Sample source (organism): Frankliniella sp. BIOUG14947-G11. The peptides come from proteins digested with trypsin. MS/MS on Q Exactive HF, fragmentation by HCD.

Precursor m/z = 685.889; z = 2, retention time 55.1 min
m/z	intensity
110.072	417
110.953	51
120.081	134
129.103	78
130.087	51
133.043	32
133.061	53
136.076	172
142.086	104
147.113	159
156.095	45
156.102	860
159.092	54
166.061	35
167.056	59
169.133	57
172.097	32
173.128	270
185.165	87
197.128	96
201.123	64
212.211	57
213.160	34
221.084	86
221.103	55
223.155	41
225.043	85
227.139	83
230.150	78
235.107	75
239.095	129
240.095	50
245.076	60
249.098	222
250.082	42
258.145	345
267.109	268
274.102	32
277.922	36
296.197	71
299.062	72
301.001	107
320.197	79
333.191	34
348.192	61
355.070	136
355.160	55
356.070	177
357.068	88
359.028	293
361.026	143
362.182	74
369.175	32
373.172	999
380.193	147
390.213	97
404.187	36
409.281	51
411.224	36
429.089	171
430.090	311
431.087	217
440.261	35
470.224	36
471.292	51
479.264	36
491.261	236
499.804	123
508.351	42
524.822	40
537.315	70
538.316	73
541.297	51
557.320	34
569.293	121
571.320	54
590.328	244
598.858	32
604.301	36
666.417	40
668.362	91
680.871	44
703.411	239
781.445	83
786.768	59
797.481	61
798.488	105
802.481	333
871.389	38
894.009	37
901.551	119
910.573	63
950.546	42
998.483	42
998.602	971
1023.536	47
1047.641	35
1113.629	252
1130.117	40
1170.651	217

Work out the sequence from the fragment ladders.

The uncharged mass of the precursor at m/z 685.889 (2+) is 1369.763 Da.

With water plus a proton (19.018) as the starting point, the y ladder from the C-terminus reads:
y1 147.113: +128.095 = K
y2 333.191: +186.078 = W
y3 390.213: +57.022 = G
y4 491.261: +101.048 = T
y5 590.328: +99.067 = V
y6 703.411: +113.083 = L/I
y7 802.481: +99.070 = V
y8 901.551: +99.070 = V
y9 998.602: +97.051 = P
y10 1113.629: +115.027 = D
y11 1170.651: +57.022 = G
From: last y ion; to: whole peptide (MH+); difference: 200.12 = a gap, perhaps L/I + S, or T + V

b ions read from the N-terminal end; the starting point is a proton (1.007):
b2 258.145: +257.138 = a gap, perhaps E + K, or R + T
b3 373.172: +115.027 = D
b4 470.224: +97.052 = P
b5 569.293: +99.069 = V
b6 668.362: +99.069 = V
b7 781.445: +113.083 = L/I

From these steps alone: [200.12 Da]GDPVVLVTGWK. Any L could be I.

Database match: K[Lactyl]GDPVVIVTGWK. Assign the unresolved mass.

200.12 Da is K[Lactyl], whose residues add up to 200.116.
Total: 1369.761 Da calculated, 1369.763 Da from the precursor.

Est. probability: 0.90
What each peak is:
| m/z | ion |
|---|---|
| 373.172 | b3 |
| 998.602 | y9 |
| 258.145 | b2 |
| 802.481 | y7 |
| 173.128 | a1 |
| 1113.629 | y10 |
| 590.328 | y5 |
| 703.411 | y6 |
| 491.261 | y4 |
| 1170.651 | y11 |
| 147.113 | y1 |
| 499.804 | y9^2 |
| 569.293 | b5 |
| 901.551 | y8 |
| 390.213 | y3 |
| 197.128 | int. PV |
| 668.362 | b6 |
| 185.165 | int. VI-CO |
| 781.445 | b7 |
| 230.150 | a2 |
| 129.103 | y1-H2O |
| 296.197 | int. PVV |
| 201.123 | int. VT |
| 169.133 | int. PV-CO |
| 355.160 | b3-H2O |
| 159.092 | W immonium |
| 130.087 | y1-NH3 |
| 541.297 | a5 |
| 409.281 | int. PVVI |
| 508.351 | int. PVVIV |
| 411.224 | int. DPVV |
| 470.224 | b4 |
| 213.160 | int. VI |
| 557.320 | y10^2 |
| 333.191 | y2 |
| 369.175 | int. GDPV |